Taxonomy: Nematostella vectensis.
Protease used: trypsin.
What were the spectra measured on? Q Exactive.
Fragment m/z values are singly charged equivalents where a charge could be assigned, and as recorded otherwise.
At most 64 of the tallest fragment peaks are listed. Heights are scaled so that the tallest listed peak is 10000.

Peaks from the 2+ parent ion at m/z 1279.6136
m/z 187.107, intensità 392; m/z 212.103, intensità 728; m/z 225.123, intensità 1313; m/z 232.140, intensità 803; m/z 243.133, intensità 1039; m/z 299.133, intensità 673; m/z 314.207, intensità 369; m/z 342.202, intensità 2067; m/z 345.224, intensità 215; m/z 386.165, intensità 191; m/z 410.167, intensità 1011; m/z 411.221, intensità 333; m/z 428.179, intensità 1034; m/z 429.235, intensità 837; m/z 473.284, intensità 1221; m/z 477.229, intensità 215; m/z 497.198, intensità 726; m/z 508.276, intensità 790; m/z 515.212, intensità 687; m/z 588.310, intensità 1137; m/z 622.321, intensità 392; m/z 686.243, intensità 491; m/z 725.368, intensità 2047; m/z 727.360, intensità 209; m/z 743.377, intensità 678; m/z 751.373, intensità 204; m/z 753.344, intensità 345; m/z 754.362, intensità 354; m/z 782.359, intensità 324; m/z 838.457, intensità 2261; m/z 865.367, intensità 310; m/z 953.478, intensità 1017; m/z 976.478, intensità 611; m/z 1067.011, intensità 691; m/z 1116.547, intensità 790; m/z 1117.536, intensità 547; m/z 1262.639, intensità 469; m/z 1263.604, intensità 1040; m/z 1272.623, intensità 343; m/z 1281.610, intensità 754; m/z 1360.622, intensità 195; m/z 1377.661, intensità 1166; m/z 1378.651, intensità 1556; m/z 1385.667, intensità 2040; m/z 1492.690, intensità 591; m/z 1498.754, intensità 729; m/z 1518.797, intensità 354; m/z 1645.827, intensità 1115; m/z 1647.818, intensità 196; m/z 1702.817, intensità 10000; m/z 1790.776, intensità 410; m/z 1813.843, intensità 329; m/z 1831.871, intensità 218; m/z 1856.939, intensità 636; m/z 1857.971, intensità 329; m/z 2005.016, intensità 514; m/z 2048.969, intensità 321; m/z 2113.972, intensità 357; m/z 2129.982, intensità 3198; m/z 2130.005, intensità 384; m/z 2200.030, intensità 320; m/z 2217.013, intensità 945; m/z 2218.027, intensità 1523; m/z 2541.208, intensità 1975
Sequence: WDTGENPIFINATTTFQNPTYK
Match confidence: 0.90
Other candidates: none
Modified residues: none
Formula: C117H168N28O37
Theoretical neutral mass: 2557.2125 Da
Error: +0.1 ppm
Share of listed intensity explained: 15%
Bonds covered: 6 of 21
Residues the ladder does not order: W1-I8, N11-Q17, T20-K22
Peak annotations: 411.221 is y3+; 508.276 is y4+; 622.321 is y5+; 1385.667 is y12+; 1498.754 is y13+; 1645.827 is y14+; 686.243 is b6-NH3+; 2129.982 is b19-H2O+